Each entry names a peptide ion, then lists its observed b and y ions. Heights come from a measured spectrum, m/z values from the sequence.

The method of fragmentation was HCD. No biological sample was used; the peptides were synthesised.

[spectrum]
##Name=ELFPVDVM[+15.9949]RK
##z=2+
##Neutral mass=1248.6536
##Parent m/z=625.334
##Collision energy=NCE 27
# m/z | Abundance % | Annotation
147.11 | 1.2 | y1+
243.13 | 56.1 | b2+
303.21 | 1.3 | y2+
382.21 | 0.8 | y6++
390.20 | 9.7 | b3+
430.74 | 100.0 | y7++
450.25 | 1.8 | y3+
487.26 | 0.9 | b4+
504.27 | 70.8 | y8++
549.32 | 9.4 | y4+
560.81 | 4.2 | y9++
586.32 | 0.3 | b5+
664.34 | 12.0 | y5+
701.35 | 0.9 | b6+
763.41 | 7.7 | y6+
860.47 | 87.9 | y7+
1007.53 | 11.3 | y8+
1103.56 | 0.4 | b9+

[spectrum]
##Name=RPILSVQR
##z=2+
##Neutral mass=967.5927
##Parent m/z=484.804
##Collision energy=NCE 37
# m/z | Abundance % | Annotation
175.12 | 76.6 | y1+
254.16 | 2.7 | b2+
284.18 | 1.8 | b5++
303.18 | 5.3 | y2+
367.25 | 6.0 | b3+
397.75 | 1.5 | b7++
402.25 | 5.0 | y3+
406.75 | 11.4 | y7++
480.33 | 11.8 | b4+
489.28 | 18.8 | y4+
567.36 | 32.9 | b5+
602.36 | 43.2 | y5+
666.43 | 33.8 | b6+
715.45 | 23.1 | y6+
794.49 | 21.1 | b7+
812.50 | 100.0 | y7+

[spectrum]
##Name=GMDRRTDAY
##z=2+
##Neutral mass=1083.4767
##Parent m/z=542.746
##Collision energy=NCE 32
# m/z | Abundance % | Annotation
182.08 | 11.1 | y1+
189.07 | 1.9 | b2+
253.12 | 3.0 | y2+
308.65 | 2.2 | b5++
391.20 | 38.5 | y6++
416.69 | 44.0 | b7++
448.71 | 100.0 | y7++
452.21 | 2.7 | b8++
514.23 | 2.0 | y8++
625.29 | 3.2 | y5+

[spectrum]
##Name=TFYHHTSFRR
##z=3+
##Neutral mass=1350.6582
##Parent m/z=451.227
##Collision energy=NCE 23
# m/z | Abundance % | Annotation
175.12 | 1.5 | y1+
249.12 | 12.8 | b2+
283.16 | 0.5 | y4++
333.69 | 2.3 | y5++
394.18 | 0.4 | b6++
402.22 | 9.7 | y6++
412.19 | 1.0 | b3+
470.75 | 23.9 | y7++
478.29 | 0.2 | y3+
549.25 | 1.1 | b4+
552.28 | 100.0 | y8++
565.32 | 0.5 | y4+
589.28 | 1.9 | b9++
625.81 | 9.5 | y9++
666.37 | 0.5 | y5+
686.30 | 0.4 | b5+

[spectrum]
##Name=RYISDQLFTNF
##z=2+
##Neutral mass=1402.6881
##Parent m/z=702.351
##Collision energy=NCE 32
# m/z | Abundance % | Annotation
166.09 | 23.2 | y1+
280.13 | 21.3 | y2+
381.18 | 8.3 | y3+
382.19 | 5.6 | b6++
433.26 | 8.6 | b3+
438.73 | 7.9 | b7++
520.29 | 4.0 | b4+
562.79 | 9.2 | b9++
635.31 | 43.9 | b5+
763.37 | 79.2 | b6+
876.46 | 100.0 | b7+
1023.53 | 47.2 | b8+
1124.57 | 16.3 | b9+
1238.62 | 5.1 | b10+

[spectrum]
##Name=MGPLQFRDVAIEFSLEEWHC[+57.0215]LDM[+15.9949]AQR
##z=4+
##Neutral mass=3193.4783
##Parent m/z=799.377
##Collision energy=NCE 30
# m/z | Abundance % | Annotation
175.12 | 15.3 | y1+
189.07 | 16.3 | b2+
286.12 | 16.9 | b3+
303.18 | 3.7 | y2+
374.21 | 6.0 | y3+
473.23 | 15.3 | b8++
521.25 | 22.1 | y4+
522.77 | 25.8 | b9++
523.73 | 25.0 | y8++
527.26 | 4.6 | b5+
558.29 | 52.1 | b10++
613.27 | 3.3 | y14+++
614.83 | 4.5 | b11++
616.77 | 29.7 | y9++
636.28 | 14.6 | y5+
679.35 | 19.6 | b12++
681.29 | 23.0 | y10++
745.81 | 36.5 | y11++
749.36 | 14.9 | y6+
802.35 | 33.2 | y12++
830.43 | 5.9 | b7+
841.06 | 5.5 | y20+++
845.87 | 84.4 | y13++
890.08 | 21.0 | y21+++
909.39 | 52.2 | y7+
919.40 | 100.0 | y14++
932.77 | 37.0 | y22+++
945.46 | 18.7 | b8+
970.46 | 19.1 | y23+++
983.92 | 87.2 | y15++
1002.81 | 30.7 | y24+++
1021.82 | 65.0 | y25+++
1044.53 | 24.2 | b9+
1046.45 | 40.4 | y8+
1075.99 | 17.4 | y17++
1115.57 | 62.6 | b10+
1228.65 | 18.1 | b11+
1232.53 | 7.0 | y9+
1357.69 | 7.0 | b12+
1361.57 | 5.2 | y10+
1446.66 | 4.4 | b24++

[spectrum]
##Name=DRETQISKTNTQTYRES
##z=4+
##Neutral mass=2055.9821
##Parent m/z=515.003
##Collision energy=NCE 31
# m/z | Abundance % | Annotation
106.05 | 14.9 | y1+
201.09 | 0.7 | b3++
235.09 | 2.0 | y2+
251.62 | 2.0 | b4++
272.14 | 4.8 | b2+
277.63 | 1.8 | y4++
315.65 | 11.8 | b5++
328.16 | 6.0 | y5++
372.19 | 2.7 | b6++
391.19 | 14.6 | y3+
401.18 | 9.0 | b3+
415.70 | 1.9 | b7++
425.55 | 3.9 | b11+++
479.75 | 1.9 | b8++
501.92 | 4.2 | b13+++
502.23 | 40.1 | b4+
519.26 | 28.1 | y13+++
550.25 | 1.8 | y9++
554.26 | 52.9 | y4+
556.27 | 3.5 | b14+++
587.30 | 22.9 | b10++
614.30 | 4.7 | y10++
630.28 | 59.2 | b5+
637.82 | 10.8 | b11++
651.32 | 3.3 | b16+++
655.30 | 100.0 | y5+
657.82 | 23.5 | y11++
701.85 | 3.3 | b12++
714.36 | 11.1 | y12++
743.37 | 14.0 | b6+
752.37 | 2.8 | b13++
783.36 | 9.9 | y6+
830.40 | 7.7 | b7+
958.50 | 1.9 | b8+
998.45 | 2.2 | y8+
1099.50 | 5.3 | y9+

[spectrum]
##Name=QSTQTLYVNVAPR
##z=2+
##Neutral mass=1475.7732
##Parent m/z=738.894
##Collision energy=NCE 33
# m/z | Abundance % | Annotation
175.12 | 10.8 | y1+
216.10 | 14.2 | b2+
272.17 | 24.0 | y2+
317.15 | 12.5 | b3+
343.21 | 28.9 | y3+
442.28 | 8.0 | y4+
445.20 | 2.4 | b4+
546.25 | 1.4 | b5+
556.32 | 36.0 | y5+
655.39 | 46.9 | y6+
659.34 | 1.3 | b6+
818.45 | 100.0 | y7+
931.54 | 53.9 | y8+
1032.58 | 58.4 | y9+
1160.64 | 22.2 | y10+
1261.69 | 18.5 | y11+
1348.72 | 6.7 | y12+

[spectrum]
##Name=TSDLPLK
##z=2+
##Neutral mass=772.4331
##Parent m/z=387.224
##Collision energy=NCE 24
# m/z | Abundance % | Annotation
147.11 | 44.5 | y1+
189.09 | 44.0 | b2+
260.20 | 9.8 | y2+
304.11 | 12.3 | b3+
357.25 | 62.9 | y3+
470.33 | 35.3 | y4+
585.36 | 96.2 | y5+
672.39 | 100.0 | y6+